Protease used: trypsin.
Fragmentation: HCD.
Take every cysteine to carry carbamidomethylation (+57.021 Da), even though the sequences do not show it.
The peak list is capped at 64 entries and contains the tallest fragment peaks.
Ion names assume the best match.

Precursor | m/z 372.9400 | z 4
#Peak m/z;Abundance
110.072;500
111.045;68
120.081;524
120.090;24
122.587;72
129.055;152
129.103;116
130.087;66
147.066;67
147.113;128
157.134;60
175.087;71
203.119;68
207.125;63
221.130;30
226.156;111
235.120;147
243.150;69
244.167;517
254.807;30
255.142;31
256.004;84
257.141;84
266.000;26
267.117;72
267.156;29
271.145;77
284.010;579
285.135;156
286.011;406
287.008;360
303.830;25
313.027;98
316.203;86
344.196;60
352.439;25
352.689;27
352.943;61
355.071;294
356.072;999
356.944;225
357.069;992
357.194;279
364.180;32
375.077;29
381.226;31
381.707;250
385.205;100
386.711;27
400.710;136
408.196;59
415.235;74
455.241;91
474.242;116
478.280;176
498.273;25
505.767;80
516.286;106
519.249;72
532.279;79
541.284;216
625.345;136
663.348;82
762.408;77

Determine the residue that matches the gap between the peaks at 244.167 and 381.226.
Subtraction gives 137.059, which matches the residue mass of histidine (H) (137.059).

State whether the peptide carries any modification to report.
Yes, namely oxidation on M1.

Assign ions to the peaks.
y1 = 147.11, y2 = 244.17, y2^2+ = 122.59, y3 = 381.23, y4 = 478.28, y5 = 625.35, y6 = 762.41, y6^2+ = 381.71, y6^3+ = 254.81, y7^2+ = 455.24, y7^3+ = 303.83, y8^2+ = 505.77, y9^2+ = 541.28, y9^4+ = 271.15, b3 = 408.20, y1-18 = 129.10, y1-17 = 130.09, y2-18 = 226.16, y9-18^2+ = 532.28, b3-64 = 344.20, b4-64 = 415.24, b5-64 = 516.29, b6-64 = 663.35, a2 = 267.12, parent-64^4+ = 356.94, int. HFPH = 519.25, H immonium = 110.07, F immonium = 120.08, parent-64^4+ M+1 = 357.19

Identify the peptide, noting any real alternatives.
1. M(+15.99)FIATFHFPHPK	very likely, 90%